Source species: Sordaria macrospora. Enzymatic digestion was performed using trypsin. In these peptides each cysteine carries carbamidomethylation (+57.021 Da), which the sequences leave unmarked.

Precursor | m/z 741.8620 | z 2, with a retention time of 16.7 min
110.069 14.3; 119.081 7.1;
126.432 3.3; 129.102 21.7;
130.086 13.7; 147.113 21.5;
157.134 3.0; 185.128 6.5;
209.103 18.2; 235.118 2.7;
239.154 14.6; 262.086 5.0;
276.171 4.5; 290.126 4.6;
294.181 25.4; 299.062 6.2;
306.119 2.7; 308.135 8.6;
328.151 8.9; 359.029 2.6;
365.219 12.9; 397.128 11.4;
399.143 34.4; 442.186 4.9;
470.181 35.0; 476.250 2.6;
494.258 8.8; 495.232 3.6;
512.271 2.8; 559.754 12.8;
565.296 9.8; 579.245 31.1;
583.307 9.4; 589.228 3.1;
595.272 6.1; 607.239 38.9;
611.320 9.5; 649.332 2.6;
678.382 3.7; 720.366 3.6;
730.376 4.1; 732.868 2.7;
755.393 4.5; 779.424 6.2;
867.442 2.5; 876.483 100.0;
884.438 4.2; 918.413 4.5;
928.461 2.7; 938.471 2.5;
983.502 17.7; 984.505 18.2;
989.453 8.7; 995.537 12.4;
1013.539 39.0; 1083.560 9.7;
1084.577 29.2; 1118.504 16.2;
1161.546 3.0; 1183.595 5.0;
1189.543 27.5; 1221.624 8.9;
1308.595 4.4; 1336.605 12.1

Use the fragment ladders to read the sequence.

The precursor at m/z 741.8620, charge 2+, has a neutral mass of 1481.709 Da.

Here is the y series, read from the C-terminus and starting from water plus a proton (19.018):
y1 147.113: +128.095 = K
y2 294.181: +147.068 = F
y3 365.219: +71.038 = A
y4 494.258: +129.039 = E
y5 565.296: +71.038 = A
y6 678.382: +113.086 = L/I
y7 779.424: +101.042 = T
y8 876.483: +97.059 = P
y9 1013.539: +137.056 = H
y10 1084.577: +71.038 = A
y11 1221.624: +137.047 = H
How far from the last y ion to MH+? 261.09 = a gap, perhaps C(+57.02) + T, or F + N, or M(+15.99) + N

b series read N-terminus first; origin at a proton (1.007):
b2 262.086: +261.079 = a gap, perhaps C(+57.02) + T, or M(+15.99) + N
b3 399.143: +137.057 = H
b4 470.181: +71.038 = A
b5 607.239: +137.058 = H
b? 918.413: +311.174 = residues not identified by this step
b? 989.453: +71.040 = A
b? 1118.504: +129.051 = E
b? 1189.543: +71.039 = A
b? 1336.605: +147.062 = F
End of the b ladder to MH+ - H2O: 128.10 = K

What the steps support is <261.079>HAHPTLAEAFK; they leave the rest open. L is written for L/I.

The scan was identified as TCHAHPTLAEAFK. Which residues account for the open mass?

- TC[+57.0215]: calculated 261.078, observed 261.079
The peptide's calculated mass is 1481.709 Da.

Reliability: 0.99
Peak assignments: 876.483 is y8 | 1013.539 is y9 | 607.239 is b5 | 470.181 is b4 | 399.143 is b3 | 579.245 is a5 | 1084.577 is y10 | 1189.543 is b11 | 294.181 is y2 | 129.102 is y1-H2O | 147.113 is y1 | 209.103 is HA internal | 1118.504 is b10 | 110.069 is immonium H | 130.086 is y1-NH3 | 365.219 is y3 | 559.754 is b10++ | 995.537 is y9-H2O | 1336.605 is b12 | 565.296 is y5 | 611.320 is y11++ | 583.307 is PTLAEA internal | 1221.624 is y11 | 494.258 is y4 | 989.453 is b9 | 185.128 is LA internal | 779.424 is y7 | 595.272 is b11++ | 262.086 is b2 | 442.186 is a4 | 276.171 is y2-H2O | 918.413 is b8 | 678.382 is y6 | 495.232 is b9++ | 589.228 is b5-H2O | 1161.546 is a11 | 157.134 is LA-CO internal | 512.271 is PTLAE internal | 235.118 is HP internal | 476.250 is y4-H2O